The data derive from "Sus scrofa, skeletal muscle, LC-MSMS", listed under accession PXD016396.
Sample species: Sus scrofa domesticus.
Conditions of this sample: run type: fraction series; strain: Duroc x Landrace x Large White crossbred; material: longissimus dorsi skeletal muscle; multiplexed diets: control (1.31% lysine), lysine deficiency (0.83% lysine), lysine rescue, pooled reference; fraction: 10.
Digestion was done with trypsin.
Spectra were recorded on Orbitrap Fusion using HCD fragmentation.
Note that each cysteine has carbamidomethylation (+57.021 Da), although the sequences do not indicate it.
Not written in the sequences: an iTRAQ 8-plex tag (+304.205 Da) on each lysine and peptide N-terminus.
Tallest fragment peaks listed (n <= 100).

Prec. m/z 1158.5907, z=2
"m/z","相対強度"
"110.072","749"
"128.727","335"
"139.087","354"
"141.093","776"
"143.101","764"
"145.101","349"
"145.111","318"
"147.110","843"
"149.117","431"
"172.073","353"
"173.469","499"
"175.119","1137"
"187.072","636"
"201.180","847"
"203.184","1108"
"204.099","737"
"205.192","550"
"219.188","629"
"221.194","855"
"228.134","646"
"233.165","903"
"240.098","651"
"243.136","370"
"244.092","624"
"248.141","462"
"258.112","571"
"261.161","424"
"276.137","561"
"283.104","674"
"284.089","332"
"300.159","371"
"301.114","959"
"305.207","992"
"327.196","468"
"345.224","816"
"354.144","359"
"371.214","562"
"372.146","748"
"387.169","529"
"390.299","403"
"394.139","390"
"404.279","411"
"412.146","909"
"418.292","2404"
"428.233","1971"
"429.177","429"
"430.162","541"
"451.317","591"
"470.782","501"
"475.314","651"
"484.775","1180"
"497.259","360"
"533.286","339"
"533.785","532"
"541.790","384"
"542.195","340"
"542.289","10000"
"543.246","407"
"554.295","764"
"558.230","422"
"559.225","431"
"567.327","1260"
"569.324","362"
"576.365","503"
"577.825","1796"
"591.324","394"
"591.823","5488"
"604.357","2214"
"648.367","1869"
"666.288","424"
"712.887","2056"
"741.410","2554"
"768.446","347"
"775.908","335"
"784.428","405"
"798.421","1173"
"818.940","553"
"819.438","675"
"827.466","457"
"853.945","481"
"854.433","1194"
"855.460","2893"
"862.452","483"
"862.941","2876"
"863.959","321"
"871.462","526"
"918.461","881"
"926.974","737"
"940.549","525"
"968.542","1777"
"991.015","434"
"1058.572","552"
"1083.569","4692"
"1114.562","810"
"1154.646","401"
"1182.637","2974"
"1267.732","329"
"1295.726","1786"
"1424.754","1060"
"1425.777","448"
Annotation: 204.099 [y2+] | 418.292 [b1+] | 475.314 [b2+] | 604.357 [b3+] | 741.410 [b4+] | 855.460 [b5+] | 968.542 [b6+] | 1083.569 [b7+] | 1182.637 [b8+] | 1295.726 [b9+] | 648.367 [b9++] | 1424.754 [b10+] | 712.887 [b10++] | 798.421 [b12++] | 862.941 [b13++] | 926.974 [b14++] | 187.072 [y2-NH3+] | 300.159 [y3-NH3+] | 853.945 [b13-H2O++] | 854.433 [b13-NH3++] | 918.461 [b14-NH3++] | 390.299 [a1+] | 576.365 [a3+] | 827.466 [a5+] | 940.549 [a6+] | 1154.646 [a8+] | 1267.732 [a9+] | 283.104 [internal-EGN-H2O] | 301.114 [internal-EGN] | 110.072 [Imm-H]
Leading candidate: LGEHNIDVLEGNEQFINA
Probability correct: 99%
Modified residues: only the fixed ones | Error: -1.4 ppm | Explained intensity: 42% | Order taken from the database: G11-N12, F15-I16, N17-A18